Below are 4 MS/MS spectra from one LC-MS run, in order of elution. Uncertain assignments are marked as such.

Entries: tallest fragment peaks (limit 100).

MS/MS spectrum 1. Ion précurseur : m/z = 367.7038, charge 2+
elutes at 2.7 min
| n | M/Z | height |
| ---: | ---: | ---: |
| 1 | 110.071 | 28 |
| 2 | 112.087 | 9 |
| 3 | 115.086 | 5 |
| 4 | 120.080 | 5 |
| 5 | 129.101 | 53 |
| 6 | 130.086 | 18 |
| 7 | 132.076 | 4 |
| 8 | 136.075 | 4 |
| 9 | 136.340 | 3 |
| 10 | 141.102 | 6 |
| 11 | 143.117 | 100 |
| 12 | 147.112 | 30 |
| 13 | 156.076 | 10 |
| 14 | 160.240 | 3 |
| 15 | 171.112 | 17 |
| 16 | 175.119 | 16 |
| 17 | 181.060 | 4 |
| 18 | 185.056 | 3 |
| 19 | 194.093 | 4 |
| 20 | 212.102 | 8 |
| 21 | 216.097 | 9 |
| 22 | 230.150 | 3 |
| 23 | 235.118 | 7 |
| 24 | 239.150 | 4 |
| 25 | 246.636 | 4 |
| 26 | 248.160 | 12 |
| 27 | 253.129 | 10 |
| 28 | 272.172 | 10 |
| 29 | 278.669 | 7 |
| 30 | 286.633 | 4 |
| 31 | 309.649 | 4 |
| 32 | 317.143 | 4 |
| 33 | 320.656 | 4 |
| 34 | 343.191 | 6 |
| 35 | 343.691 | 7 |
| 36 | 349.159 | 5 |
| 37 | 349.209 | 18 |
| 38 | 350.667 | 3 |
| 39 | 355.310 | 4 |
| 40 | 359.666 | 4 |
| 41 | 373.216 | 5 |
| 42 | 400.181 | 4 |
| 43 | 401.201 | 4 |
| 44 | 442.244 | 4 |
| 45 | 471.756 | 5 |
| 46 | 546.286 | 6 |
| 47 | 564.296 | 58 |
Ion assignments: 147.112 -> y1 +K; 248.160 -> y2 +T; 349.209 -> y3 +T; 564.296 -> y5 +SQ; 171.112 -> b2 +GI; 129.101 -> y1-18; 130.086 -> y1-17; 546.286 -> y5-18; 143.117 -> a2; 230.150 -> a3; 216.097 -> internal SQ; 317.143 -> internal SQT
Top hit: GISQTTK (tentative)

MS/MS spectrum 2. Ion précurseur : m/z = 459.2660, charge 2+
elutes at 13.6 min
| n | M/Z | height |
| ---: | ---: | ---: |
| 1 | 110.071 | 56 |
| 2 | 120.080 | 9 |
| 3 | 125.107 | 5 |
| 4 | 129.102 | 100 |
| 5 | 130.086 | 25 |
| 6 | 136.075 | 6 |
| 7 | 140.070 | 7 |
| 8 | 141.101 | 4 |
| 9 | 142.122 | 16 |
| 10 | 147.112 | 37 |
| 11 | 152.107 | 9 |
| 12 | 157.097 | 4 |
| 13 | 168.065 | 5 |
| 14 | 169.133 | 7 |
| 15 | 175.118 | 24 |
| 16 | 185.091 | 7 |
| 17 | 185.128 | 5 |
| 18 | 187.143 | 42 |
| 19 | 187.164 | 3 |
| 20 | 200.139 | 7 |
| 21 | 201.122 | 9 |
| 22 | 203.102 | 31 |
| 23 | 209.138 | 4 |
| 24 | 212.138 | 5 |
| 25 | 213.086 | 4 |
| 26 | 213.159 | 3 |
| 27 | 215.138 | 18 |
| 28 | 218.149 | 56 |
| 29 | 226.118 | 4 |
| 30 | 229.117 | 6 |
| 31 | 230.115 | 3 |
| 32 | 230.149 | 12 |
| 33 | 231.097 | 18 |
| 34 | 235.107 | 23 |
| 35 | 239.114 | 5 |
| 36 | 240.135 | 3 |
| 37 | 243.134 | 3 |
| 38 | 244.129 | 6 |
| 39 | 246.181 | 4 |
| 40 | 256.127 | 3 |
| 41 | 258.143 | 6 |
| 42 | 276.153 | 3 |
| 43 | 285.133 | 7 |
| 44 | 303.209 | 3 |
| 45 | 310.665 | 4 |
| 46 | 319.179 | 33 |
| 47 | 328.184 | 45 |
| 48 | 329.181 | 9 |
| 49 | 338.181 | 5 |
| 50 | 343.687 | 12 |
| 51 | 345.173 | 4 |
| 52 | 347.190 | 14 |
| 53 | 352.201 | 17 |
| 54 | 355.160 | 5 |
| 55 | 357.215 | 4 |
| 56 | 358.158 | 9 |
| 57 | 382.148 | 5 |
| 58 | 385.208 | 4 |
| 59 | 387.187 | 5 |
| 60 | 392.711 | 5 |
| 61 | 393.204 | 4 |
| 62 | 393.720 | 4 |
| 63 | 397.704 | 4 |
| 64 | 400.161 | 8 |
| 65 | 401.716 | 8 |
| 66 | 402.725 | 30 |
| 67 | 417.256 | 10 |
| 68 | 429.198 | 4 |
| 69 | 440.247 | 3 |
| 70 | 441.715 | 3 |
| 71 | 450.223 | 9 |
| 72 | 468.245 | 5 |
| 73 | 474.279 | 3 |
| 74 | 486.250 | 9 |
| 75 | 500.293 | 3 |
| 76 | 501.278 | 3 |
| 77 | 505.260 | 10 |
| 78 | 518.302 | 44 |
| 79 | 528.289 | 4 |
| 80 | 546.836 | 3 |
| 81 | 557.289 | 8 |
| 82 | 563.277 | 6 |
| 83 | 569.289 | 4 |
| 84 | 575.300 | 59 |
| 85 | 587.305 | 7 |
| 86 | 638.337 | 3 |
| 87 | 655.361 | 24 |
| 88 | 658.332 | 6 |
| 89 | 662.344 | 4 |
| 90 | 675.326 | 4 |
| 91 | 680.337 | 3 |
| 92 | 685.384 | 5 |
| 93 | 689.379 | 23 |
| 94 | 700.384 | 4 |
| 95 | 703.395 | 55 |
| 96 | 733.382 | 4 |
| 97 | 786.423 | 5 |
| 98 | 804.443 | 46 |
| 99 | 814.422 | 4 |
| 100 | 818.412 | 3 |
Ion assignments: 147.112 -> y1 +K; 218.149 -> y2 +A; 347.190 -> y3 +E; 575.300 -> y5 +DI; 703.395 -> y6 +K; 352.201 -> y6^2; 804.443 -> y7 +T; 402.725 -> y7^2; 215.138 -> b2 +LT; 700.384 -> b6; 129.102 -> y1-18; 130.086 -> y1-17; 200.139 -> y2-18; 201.122 -> y2-17; 329.181 -> y3-18; 557.289 -> y5-18; 685.384 -> y6-18; 343.687 -> y6-17^2; 786.423 -> y7-18; 393.720 -> y7-18^2; 440.247 -> b4-18; 187.143 -> a2; 345.173 -> internal TKD; 358.158 -> internal DIE; 429.198 -> internal DIEA; 486.250 -> internal KDIE
Top hit: LTKDIEAK (fairly confident)
Formula: C40H72N10O14
Calculated monoisotopic mass: 916.5229 Da

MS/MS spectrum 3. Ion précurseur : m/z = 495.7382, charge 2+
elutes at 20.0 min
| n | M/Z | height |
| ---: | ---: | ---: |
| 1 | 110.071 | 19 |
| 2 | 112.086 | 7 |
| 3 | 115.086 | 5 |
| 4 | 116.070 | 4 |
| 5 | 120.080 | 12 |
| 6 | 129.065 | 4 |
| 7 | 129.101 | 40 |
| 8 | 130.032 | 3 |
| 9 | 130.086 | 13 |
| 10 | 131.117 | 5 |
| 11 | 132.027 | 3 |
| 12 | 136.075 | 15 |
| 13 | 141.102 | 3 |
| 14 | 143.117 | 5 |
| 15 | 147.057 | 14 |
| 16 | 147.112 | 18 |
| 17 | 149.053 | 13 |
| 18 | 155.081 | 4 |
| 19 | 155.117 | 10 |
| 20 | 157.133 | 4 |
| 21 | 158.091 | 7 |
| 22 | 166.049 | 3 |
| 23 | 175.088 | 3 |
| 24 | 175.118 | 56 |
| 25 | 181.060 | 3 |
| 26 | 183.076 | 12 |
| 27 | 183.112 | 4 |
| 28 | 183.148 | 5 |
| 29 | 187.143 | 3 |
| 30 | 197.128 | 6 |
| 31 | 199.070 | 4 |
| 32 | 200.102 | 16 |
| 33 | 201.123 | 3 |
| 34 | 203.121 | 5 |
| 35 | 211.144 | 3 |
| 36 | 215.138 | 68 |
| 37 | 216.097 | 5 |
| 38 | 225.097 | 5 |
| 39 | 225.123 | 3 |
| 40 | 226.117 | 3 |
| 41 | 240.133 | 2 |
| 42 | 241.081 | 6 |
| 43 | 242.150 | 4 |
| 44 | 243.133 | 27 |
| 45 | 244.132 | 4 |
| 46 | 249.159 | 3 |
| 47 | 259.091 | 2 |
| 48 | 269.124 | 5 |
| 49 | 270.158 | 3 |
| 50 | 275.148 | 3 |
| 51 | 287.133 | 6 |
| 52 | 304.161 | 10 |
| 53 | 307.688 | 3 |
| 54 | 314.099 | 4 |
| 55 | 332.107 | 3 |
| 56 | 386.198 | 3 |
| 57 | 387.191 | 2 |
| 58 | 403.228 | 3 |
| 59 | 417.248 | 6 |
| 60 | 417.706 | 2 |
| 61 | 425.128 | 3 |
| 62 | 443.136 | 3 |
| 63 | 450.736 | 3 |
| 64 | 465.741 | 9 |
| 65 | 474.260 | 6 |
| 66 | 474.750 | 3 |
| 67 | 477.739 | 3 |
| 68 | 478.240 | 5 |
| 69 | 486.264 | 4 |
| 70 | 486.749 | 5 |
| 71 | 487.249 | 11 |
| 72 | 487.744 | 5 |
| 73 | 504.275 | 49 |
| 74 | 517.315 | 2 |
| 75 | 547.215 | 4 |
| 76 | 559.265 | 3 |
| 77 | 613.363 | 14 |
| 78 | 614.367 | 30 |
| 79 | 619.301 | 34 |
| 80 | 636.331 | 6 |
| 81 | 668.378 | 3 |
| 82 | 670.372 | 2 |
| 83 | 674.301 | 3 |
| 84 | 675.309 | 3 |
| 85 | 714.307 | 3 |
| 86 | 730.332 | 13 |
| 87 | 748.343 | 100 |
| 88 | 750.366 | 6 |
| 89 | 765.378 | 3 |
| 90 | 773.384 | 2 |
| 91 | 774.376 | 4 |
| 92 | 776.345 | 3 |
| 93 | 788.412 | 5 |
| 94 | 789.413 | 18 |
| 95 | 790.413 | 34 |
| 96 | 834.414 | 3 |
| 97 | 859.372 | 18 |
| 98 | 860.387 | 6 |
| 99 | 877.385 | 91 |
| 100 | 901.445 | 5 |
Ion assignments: 175.118 -> y1 +R; 304.161 -> y2 +E; 417.248 -> y3 +L; 504.275 -> y4 +S; 619.301 -> y5 +D; 748.343 -> y6 +E; 877.385 -> y7 +E; 243.133 -> b2 +IE; 158.091 -> y1-17; 287.133 -> y2-17; 486.264 -> y4-18; 487.249 -> y4-17; 730.332 -> y6-18; 859.372 -> y7-18; 225.123 -> b2-18; 215.138 -> a2; 183.112 -> internal SL-18; 201.123 -> internal SL; 241.081 -> internal EE-18; 259.091 -> internal EE; 314.099 -> internal EDS-18; 332.107 -> internal EDS; 112.086 -> immonium R-17
Top hit: IEEDSLER (fairly confident)
Formula: C40H67N11O18
Calculated monoisotopic mass: 989.4666 Da

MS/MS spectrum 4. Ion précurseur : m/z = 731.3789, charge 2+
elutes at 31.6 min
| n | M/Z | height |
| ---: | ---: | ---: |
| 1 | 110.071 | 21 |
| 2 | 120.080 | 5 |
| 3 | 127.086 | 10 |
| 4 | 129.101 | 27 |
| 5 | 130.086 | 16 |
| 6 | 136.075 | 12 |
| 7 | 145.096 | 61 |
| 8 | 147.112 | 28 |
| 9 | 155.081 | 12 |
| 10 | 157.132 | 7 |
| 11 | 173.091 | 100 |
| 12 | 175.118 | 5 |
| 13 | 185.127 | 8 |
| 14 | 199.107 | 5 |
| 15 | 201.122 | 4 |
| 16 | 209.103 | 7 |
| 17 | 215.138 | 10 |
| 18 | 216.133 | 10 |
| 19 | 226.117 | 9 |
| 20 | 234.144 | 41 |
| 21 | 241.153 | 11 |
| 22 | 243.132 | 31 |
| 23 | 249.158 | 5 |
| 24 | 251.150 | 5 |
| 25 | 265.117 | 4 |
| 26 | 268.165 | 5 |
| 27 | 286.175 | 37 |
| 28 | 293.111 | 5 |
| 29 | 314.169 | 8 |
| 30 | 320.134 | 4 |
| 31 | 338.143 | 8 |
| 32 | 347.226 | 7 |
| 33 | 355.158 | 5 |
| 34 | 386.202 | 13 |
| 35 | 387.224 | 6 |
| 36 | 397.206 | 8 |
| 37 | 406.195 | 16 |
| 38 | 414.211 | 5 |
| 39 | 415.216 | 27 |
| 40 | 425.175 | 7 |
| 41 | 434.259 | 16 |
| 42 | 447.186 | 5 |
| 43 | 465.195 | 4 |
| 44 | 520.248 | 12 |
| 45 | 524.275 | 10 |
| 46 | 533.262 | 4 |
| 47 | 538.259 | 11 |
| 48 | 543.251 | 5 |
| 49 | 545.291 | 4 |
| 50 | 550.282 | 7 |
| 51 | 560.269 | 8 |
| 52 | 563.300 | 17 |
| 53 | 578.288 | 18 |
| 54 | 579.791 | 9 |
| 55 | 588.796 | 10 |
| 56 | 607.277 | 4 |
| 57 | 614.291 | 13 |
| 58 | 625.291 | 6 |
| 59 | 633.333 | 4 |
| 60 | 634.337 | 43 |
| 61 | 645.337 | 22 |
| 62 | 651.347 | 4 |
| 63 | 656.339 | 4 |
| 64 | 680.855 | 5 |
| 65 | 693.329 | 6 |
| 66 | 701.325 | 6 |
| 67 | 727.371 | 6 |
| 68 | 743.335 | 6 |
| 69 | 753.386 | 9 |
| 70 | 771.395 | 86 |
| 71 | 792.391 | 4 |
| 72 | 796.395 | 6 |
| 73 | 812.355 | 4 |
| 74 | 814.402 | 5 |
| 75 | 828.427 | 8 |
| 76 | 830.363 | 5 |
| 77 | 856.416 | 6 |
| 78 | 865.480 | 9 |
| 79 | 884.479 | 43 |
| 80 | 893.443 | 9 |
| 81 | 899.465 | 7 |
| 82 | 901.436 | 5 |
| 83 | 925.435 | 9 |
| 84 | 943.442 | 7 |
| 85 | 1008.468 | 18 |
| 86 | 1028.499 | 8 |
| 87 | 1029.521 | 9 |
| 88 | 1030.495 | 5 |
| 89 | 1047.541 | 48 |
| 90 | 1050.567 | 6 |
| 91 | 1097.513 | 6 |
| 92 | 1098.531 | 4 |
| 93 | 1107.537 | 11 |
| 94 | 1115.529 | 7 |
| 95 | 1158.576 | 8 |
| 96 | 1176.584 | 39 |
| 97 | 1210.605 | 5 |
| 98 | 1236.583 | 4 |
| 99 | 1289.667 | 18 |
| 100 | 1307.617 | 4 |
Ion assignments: 147.112 -> y1 +K; 234.144 -> y2 +S; 347.226 -> y3 +L; 434.259 -> y4 +S; 563.300 -> y5 +E; 634.337 -> y6 +A; 771.395 -> y7 +H; 386.202 -> y7^2; 884.479 -> y8 +I; 1047.541 -> y9 +Y; 524.275 -> y9^2; 1176.584 -> y10 +E; 588.796 -> y10^2; 1289.667 -> y11 +L; 645.337 -> y11^2; 680.855 -> y12^2 +A; 173.091 -> b2 +TA; 286.175 -> b3 +L; 415.216 -> b4 +E; 828.427 -> b7 +YIH; 899.465 -> b8 +A; 1028.499 -> b9 +E; 1115.529 -> b10 +S; 129.101 -> y1-18; 130.086 -> y1-17; 216.133 -> y2-18; 545.291 -> y5-18; 753.386 -> y7-18; 1029.521 -> y9-18; 1158.576 -> y10-18; 579.791 -> y10-18^2; 155.081 -> b2-18; 268.165 -> b3-18; 397.206 -> b4-18; 560.269 -> b5-18; 1097.513 -> b10-18; 1210.605 -> b11-18; 145.096 -> a2; 387.224 -> a4; 157.132 -> internal AL-28; 185.127 -> internal AL; 201.122 -> internal SL; 209.103 -> internal HA; 215.138 -> internal LE-28; 243.132 -> internal LE; 251.150 -> internal IH; 265.117 -> internal EY-28; 293.111 -> internal EY; 314.169 -> internal ALE; 320.134 -> internal HAE-18; 338.143 -> internal HAE; 406.195 -> internal LEY; 414.211 -> internal YIH; 425.175 -> internal HAES; 543.251 -> internal EYIH; 110.071 -> immonium H; 136.075 -> immonium Y
Top hit: TALEYIHAESLSK (confident)
Formula: C65H104N16O22
Calculated monoisotopic mass: 1460.7511 Da

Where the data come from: Digest: trypsin. Spectra were acquired by HCD fragmentation; the instrument was Orbitrap Exploris 480.